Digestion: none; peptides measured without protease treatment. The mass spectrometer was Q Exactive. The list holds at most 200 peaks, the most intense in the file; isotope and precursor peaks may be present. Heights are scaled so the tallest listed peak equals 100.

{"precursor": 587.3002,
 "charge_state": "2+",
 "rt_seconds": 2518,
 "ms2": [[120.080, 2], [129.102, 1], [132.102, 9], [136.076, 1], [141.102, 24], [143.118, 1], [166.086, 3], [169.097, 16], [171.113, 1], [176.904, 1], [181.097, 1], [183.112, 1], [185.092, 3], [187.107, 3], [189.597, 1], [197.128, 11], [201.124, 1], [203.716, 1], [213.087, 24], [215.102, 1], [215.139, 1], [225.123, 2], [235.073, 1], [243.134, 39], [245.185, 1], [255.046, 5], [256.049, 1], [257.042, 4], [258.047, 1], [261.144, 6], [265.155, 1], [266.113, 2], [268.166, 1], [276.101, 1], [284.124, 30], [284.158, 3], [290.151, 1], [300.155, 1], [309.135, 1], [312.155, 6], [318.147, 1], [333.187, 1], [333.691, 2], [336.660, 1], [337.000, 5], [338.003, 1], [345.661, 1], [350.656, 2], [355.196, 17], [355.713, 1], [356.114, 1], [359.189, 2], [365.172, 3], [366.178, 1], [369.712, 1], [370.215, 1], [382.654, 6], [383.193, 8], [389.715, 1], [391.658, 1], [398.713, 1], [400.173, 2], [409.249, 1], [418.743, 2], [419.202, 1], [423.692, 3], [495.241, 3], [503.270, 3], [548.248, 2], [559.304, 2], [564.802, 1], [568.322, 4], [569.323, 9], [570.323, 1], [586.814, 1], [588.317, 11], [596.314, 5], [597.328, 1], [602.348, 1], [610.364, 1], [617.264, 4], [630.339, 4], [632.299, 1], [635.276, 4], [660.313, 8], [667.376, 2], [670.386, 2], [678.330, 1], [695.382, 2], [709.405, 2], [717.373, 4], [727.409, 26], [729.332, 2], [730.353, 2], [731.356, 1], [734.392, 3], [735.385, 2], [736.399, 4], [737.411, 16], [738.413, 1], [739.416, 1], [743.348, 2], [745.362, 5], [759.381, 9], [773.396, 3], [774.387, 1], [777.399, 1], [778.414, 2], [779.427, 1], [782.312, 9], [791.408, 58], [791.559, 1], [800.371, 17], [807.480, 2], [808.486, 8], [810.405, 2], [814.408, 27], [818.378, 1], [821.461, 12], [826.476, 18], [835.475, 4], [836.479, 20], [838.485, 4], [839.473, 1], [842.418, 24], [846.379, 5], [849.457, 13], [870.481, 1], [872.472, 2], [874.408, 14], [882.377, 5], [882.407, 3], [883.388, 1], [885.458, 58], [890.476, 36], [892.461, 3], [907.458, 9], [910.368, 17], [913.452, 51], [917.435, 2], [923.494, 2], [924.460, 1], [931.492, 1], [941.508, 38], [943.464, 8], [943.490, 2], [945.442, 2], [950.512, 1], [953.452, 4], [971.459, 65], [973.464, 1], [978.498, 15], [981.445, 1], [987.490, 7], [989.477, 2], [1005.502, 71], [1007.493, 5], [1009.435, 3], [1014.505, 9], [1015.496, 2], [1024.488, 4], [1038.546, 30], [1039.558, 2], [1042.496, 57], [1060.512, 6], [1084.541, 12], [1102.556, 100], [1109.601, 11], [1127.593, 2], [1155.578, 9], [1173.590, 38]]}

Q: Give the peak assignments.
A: {"132.102": "y1 +I", "261.144": "y2 +E", "734.392": "y6", "791.408": "y7 +G", "890.476": "y8 +V", "1005.502": "y9 +D", "1102.556": "y10 +P", "169.097": "b2 +AP", "284.124": "b3 +D", "383.193": "b4 +V", "596.314": "b6 +GR", "743.348": "b7 +M[Oxidation]", "800.371": "b8 +G", "913.452": "b9 +I", "1042.496": "b10 +E", "243.134": "y2-H2O", "670.386": "y6-CH4SO", "727.409": "y7-CH4SO", "773.396": "y7-H2O", "774.387": "y7-NH3", "826.476": "y8-CH4SO", "872.472": "y8-H2O", "941.508": "y9-CH4SO", "987.490": "y9-H2O", "1084.541": "y10-H2O", "266.113": "b3-H2O", "290.151": "b6-NH3^2+", "849.457": "b9-CH4SO", "978.498": "b10-CH4SO", "1024.488": "b10-H2O", "141.102": "a2", "355.196": "a4", "568.322": "a6", "885.458": "a9", "1014.505": "a10", "1173.590": "precursor", "143.118": "GI-CO internal", "171.113": "GI internal", "185.092": "PD-CO internal", "187.107": "DV-CO internal", "213.087": "PD internal", "215.102": "DV internal", "300.155": "GIE internal", "312.155": "PDV internal", "318.147": "M[Oxidation]GI internal"}

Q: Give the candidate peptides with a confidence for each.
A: APDVGRM[Oxidation]GIEI [99%]
Apparently also in the isolation window: RFDESM[Oxidation]QVF/2 at m/z 587.76, with y1 166.086, y2 265.155, b3 419.202, b4 548.248, b5 635.276, b6 782.312, b7 910.368, b8 1009.435